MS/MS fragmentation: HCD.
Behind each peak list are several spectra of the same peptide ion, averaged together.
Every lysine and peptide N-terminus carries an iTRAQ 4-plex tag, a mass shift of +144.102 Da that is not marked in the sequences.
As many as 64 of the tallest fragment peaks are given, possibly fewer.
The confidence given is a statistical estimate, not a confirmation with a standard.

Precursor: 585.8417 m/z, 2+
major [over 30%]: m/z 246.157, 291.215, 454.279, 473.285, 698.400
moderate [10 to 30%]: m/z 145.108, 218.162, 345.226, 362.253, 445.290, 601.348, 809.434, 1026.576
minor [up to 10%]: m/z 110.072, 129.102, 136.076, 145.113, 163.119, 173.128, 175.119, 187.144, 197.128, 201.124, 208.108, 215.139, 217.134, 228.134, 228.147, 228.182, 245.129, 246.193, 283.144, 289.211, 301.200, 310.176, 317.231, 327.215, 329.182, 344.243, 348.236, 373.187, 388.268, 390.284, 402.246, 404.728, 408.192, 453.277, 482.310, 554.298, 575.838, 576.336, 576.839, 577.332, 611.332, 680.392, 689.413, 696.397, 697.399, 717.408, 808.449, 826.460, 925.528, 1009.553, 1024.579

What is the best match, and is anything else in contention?
TVQPFYK
Posterior probability: 99%

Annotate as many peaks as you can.
- 136.076: imm Y
- 145.108: whole tag
- 217.134: internal-PF-CO
- 218.162: a1+
- 228.134: internal-VQ
- 245.129: internal-PF
- 246.157: b1+
- 291.215: y1+
- 317.231: a2+
- 327.215: b2-H2O+
- 345.226: b2+
- 373.187: internal-QPF
- 408.192: internal-PFY
- 445.290: a3+
- 454.279: y2+
- 473.285: b3+
- 576.839: p-H2O++
- 577.332: p-NH3++
- 601.348: y3+
- 680.392: y4-H2O+
- 689.413: a5+
- 698.400: y4+
- 717.408: b5+
- 809.434: y5-NH3+
- 826.460: y5+
- 925.528: y6+

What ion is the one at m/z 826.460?
m/z 826.460 is assigned as y5+, that is, the last 5 residues (QPFYK), charge 1+.

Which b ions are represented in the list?
b1, b2, b3 and b5.